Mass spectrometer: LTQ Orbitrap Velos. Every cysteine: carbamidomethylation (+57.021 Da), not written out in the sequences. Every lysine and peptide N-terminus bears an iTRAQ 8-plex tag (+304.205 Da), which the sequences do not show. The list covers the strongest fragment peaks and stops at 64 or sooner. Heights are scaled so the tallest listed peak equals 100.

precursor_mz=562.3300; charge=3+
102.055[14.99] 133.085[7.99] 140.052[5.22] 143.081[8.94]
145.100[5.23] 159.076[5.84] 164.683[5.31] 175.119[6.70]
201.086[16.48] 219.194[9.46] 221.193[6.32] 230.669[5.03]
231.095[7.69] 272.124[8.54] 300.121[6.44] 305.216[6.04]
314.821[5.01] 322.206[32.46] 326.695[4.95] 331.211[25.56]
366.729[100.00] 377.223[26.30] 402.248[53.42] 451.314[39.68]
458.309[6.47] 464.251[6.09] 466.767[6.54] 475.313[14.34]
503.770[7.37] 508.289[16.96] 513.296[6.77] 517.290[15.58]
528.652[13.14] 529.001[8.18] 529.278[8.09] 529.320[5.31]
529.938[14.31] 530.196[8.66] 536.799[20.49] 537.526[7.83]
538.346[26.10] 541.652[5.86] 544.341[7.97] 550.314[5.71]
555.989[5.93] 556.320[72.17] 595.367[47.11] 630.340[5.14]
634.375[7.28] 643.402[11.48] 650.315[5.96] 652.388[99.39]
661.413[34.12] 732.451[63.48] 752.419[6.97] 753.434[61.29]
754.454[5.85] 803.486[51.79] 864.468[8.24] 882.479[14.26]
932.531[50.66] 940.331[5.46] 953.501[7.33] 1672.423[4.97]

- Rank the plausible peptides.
  AVSVAAETGGSK
Certainty: 0.90

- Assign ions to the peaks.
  {"451.314": "y(1)+ +K", "538.346": "y(2)+ +S", "595.367": "y(3)+ +G", "652.388": "y(4)+ +G", "326.695": "y(4)++", "753.434": "y(5)+ +T", "377.223": "y(5)++", "882.479": "y(6)+ +E", "475.313": "b(2)+ +AV", "661.413": "b(4)+ +SV", "732.451": "b(5)+ +A", "803.486": "b(6)+ +A", "932.531": "b(7)+ +E", "634.375": "y(4)-H2O+", "864.468": "y(6)-H2O+", "503.770": "y(8)-H2O++", "544.341": "b(3)-H2O+", "643.402": "b(4)-H2O+", "556.320": "precursor-H2O+++", "143.081": "internal AA", "159.076": "internal TG", "201.086": "internal AE", "231.095": "internal ET", "272.124": "internal AAE", "102.055": "imm(E)", "305.216": "intact tag"}